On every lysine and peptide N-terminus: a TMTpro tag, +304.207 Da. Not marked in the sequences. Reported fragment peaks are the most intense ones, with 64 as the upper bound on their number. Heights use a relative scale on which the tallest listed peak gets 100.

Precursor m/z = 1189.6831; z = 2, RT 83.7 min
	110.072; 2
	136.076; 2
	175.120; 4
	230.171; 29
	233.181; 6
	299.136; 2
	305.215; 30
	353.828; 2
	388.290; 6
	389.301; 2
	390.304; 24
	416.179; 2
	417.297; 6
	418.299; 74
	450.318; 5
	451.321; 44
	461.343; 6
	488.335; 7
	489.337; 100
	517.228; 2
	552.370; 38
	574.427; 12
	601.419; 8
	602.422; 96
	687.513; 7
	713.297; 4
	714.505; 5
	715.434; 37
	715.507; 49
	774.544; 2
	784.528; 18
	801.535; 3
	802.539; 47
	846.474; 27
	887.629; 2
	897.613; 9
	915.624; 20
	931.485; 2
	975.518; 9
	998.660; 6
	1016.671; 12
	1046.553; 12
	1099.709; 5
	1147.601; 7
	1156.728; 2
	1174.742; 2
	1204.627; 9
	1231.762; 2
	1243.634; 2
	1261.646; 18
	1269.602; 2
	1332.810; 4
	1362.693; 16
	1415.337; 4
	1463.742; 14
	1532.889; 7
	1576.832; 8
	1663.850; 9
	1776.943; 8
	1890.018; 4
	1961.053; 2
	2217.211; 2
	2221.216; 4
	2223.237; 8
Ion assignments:
* 136.076 = immonium Y
* 305.215 = tag ion
* 390.304 = a1
* 418.299 = b1
* 451.321 = y1
* 461.343 = a2
* 489.337 = b2
* 552.370 = y2
* 574.427 = a3
* 602.422 = b3
* 687.513 = a4
* 715.434 = y3
* 715.507 = b4
* 774.544 = a5
* 784.528 = b5-H2O
* 802.539 = b5
* 846.474 = y4
* 887.629 = a6
* 897.613 = b6-H2O
* 915.624 = b6
* 975.518 = y5
* 998.660 = b7-H2O
* 1016.671 = b7
* 1046.553 = y6
* 1099.709 = b8-H2O
* 1147.601 = y7
* 1156.728 = b9-H2O
* 1174.742 = b9
* 1204.627 = y8
* 1231.762 = b10
* 1243.634 = y9-H2O
* 1261.646 = y9
* 1332.810 = b11
* 1362.693 = y10
* 1463.742 = y11
* 1532.889 = b13
* 1576.832 = y12
* 1663.850 = y13
* 1776.943 = y14
* 1890.018 = y15
* 1961.053 = y16
Best match: LALLSLTTGGTAEMYTK
How sure: 0.99
PTMs: only the fixed ones
Molecular formula: C94[13C]14H182N20[15N]4O32S
Precursor error: +3.9 ppm
Intensity explained: 87%
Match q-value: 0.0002
Protein: Ribosyldihydronicotinamide dehydrogenase [quinone] (Nqo2, Q9JI75)
Species: Mus musculus
Observed mass: 2377.352 Da
Residues the ladder does not order: none

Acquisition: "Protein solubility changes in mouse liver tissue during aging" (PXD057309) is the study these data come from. Sample: Mus musculus. Experimental condition: run type: fraction series; material: liver; fraction: 22. The sample was digested using trypsin. Spectra were acquired by HCD fragmentation; the instrument was Orbitrap Exploris 480.